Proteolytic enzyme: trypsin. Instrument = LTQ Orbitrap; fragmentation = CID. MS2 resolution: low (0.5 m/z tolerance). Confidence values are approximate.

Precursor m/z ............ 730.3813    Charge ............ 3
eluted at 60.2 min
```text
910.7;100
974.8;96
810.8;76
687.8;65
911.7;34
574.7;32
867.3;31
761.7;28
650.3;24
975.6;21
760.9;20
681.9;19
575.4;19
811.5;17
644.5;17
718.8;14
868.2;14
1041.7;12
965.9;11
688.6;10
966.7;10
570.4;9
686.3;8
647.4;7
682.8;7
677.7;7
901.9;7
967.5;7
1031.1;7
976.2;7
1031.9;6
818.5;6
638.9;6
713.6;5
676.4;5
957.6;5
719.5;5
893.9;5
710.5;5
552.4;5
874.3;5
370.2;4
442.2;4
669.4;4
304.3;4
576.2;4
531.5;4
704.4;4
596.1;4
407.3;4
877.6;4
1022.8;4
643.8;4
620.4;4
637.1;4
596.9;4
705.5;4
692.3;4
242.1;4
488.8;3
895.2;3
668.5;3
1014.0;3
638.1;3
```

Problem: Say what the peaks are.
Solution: 818.5 = y(7), 760.9 = y(13)(2+), 810.8 = y(14)(2+), 867.3 = y(15)(2+), 910.7 = y(16)(2+), 650.3 = y(17)(3+), 687.8 = y(18)(3+), 570.4 = b(6), 1041.7 = b(10), 965.9 = y(17)-18(2+), 574.7 = y(5) or y(10)(2+), 974.8 = y(8) or y(17)(2+)

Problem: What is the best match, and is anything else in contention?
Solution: GAIQSLVQMLSSRDEAVQEK, probability 0.99

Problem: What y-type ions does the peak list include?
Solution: y7, y13, y14, y15, y16, y17 and y18.